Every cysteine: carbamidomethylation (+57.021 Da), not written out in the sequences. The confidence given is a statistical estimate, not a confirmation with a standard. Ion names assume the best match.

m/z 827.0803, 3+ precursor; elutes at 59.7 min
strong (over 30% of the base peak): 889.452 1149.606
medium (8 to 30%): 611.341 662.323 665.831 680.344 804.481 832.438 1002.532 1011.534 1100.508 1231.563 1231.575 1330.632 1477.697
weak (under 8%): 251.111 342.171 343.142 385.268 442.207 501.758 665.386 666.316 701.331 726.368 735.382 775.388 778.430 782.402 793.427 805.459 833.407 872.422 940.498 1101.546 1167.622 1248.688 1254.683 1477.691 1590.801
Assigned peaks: 662.323 is y5; 775.388 is y6; 832.438 is y7; 1002.532 is y9; 501.758 is y9++; 1149.606 is y10; 1248.688 is y11; 889.452 is b7; 1100.508 is b9; 1231.563 is b10; 1330.632 is b11; 665.831 is b11++; 1477.697 is b12; 1590.801 is b13; 872.422 is b7-NH3; 251.111 is a2; 343.142 is PNM internal; 442.207 is PNMV internal; 611.341 is PRPIM(ox) internal
Proposed sequence: DYPRPIM(ox)PNMVFIGGINCLQK, strong
Modified residues: oxidation on M7 | Elemental formula: C110H175N29O30S3 | Calculated monoisotopic mass: 2478.2222 Da | Error: -1.3 ppm | Intensity explained: 69% | Bonds covered: 9 of 20 | Observed mass: 2478.219 Da

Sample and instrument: The sample was digested using trypsin.